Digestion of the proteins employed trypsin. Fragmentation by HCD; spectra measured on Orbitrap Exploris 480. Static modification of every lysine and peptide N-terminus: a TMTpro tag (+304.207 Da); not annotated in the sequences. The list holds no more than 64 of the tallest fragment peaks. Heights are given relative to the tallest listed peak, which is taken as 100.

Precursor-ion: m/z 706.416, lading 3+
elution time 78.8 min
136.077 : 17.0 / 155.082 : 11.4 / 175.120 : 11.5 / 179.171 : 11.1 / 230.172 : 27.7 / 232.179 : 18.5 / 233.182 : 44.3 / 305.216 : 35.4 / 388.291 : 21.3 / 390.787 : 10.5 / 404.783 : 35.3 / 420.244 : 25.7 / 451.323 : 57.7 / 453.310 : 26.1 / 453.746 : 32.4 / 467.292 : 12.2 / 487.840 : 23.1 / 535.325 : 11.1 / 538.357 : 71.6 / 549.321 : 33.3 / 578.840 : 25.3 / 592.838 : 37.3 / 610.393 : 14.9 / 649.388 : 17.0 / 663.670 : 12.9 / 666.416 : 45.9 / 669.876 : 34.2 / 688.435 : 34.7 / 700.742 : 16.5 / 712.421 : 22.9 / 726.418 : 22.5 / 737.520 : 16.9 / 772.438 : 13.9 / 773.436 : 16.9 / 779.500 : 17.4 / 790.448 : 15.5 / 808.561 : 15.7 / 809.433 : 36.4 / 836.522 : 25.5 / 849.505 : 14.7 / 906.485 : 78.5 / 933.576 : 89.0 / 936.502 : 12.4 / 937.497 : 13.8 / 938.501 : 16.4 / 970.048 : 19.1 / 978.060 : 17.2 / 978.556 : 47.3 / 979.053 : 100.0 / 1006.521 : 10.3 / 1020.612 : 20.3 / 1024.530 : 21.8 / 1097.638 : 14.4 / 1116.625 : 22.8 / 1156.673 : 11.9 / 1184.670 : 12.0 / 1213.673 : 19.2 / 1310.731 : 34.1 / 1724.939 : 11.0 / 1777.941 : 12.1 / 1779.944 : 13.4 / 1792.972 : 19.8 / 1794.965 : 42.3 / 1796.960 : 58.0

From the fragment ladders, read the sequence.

The precursor m/z of 706.416 at charge 3+ translates to a neutral mass of 2116.226 Da.

The y-ion series, read from the C-terminus, with a start of 19.018 (water plus a proton):
y1 451.323: +432.305 = K(+304.21)
y2 538.357: +87.034 = S
y3 666.416: +128.059 = Q
y4 779.500: +113.084 = L/I
y5 836.522: +57.022 = G
y6 933.576: +97.054 = P
y7 1020.612: +87.036 = S
MH+ minus the last y ion: 1096.62 = a gap, left open

b series | from N-terminus | start H+ (1.007):
b1 420.244: +419.237 = D with the terminal +304.21
b 1097.638: +677.394 = a gap, left open
b 1184.670: +87.032 = S

Result: D[677.394 Da]SPGLQSK, incomplete where a mass is shown. Leu and Ile weigh the same, so both are written L.

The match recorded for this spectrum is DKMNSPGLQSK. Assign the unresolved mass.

677.394 Da is K(tmtpro)MN, whose residues add up to 677.386.
Peptide mass: 2116.213 Da (calculated).

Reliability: confident
Marked peaks: 305.216 -> whole tag; 420.244 -> b1; 451.323 -> y1; 467.292 -> y6++; 538.357 -> y2; 549.321 -> b4++; 592.838 -> b5++; 649.388 -> y3-NH3; 666.416 -> y3; 669.876 -> b7++; 700.742 -> precursor-NH3+++; 726.418 -> b8++; 779.500 -> y4; 790.448 -> b9++; 836.522 -> y5; 849.505 -> y10++; 933.576 -> y6; 1020.612 -> y7; 1097.638 -> b4; 1156.673 -> a5; 1184.670 -> b5